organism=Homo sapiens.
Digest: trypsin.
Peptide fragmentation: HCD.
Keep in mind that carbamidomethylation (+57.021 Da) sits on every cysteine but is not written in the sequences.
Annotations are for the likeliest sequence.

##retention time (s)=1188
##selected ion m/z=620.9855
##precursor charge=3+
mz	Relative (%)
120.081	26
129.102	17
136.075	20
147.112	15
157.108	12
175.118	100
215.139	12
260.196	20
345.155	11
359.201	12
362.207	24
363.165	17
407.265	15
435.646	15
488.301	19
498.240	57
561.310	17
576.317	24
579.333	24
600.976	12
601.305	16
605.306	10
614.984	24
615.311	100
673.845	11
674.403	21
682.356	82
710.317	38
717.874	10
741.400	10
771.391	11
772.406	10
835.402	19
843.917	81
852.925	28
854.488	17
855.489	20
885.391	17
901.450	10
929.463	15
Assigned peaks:
y1	175.12
y4	498.24
y6	710.32
y14++	771.39
y15++	852.93
b5	561.31
b10++	576.32
b12++	682.36
b13++	717.87
b15++	843.92
y1-H2O	157.11
b12-NH3++	673.85
b15-NH3++	835.40
parent-H2O+++	614.98
parent-NH3+++	615.31
imm(F)	120.08
imm(Y)	136.08
ID: RYAGLLFSSRPDAHDR (99%)
Modified residues: none
Calculated monoisotopic mass: 1859.9391 Da
Error: -2.4 ppm
Bonds covered: 7 of 15
Protein match: DNA polymerase delta catalytic subunit (POLD1, P28340)
Species: Homo sapiens
Measured neutral mass: 1859.935 Da
Stretches of unproven order: A3-L5, L6-R10, P11-D12, H14-D15